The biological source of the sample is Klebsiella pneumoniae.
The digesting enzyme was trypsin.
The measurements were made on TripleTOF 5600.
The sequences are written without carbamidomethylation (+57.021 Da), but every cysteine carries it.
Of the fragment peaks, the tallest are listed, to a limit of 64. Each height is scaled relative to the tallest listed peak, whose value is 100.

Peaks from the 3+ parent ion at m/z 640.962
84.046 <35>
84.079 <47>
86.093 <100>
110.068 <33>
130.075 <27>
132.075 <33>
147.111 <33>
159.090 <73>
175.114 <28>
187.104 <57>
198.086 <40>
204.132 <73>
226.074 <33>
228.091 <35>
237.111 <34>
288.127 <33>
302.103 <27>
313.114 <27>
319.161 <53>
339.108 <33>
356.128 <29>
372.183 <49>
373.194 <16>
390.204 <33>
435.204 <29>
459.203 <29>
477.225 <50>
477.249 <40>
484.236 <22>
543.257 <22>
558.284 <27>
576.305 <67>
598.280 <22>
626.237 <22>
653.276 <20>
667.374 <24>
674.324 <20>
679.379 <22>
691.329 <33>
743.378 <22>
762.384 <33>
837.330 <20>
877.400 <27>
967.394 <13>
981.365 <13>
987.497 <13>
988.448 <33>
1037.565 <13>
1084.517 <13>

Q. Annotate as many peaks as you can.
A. y1 +K 147.111, y2 +G 204.132, y3 +D 319.161, y4 +A 390.204, y5 +S 477.225, y6 +V 576.305, y7 +D 691.329, y9 +DA 877.400, b6 674.324, y2-NH3 187.104, y4-H2O 372.183, y6-H2O 558.284, E-H2O immonium 84.046, W immonium 159.090

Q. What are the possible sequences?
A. ITWEGSQNQDADVSADGK
Reliability: almost certain, 99%

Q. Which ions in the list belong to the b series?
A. b6.

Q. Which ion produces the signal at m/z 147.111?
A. The peak at m/z 147.111 is assigned to y1, which represents the last residue (K), charge 1+.

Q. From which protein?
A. Tol-Pal system protein TolB (tolB, A0A377XUT1), residues 327 to 344 (other genes whose proteins hold it: 2).

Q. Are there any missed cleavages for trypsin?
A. No site was missed.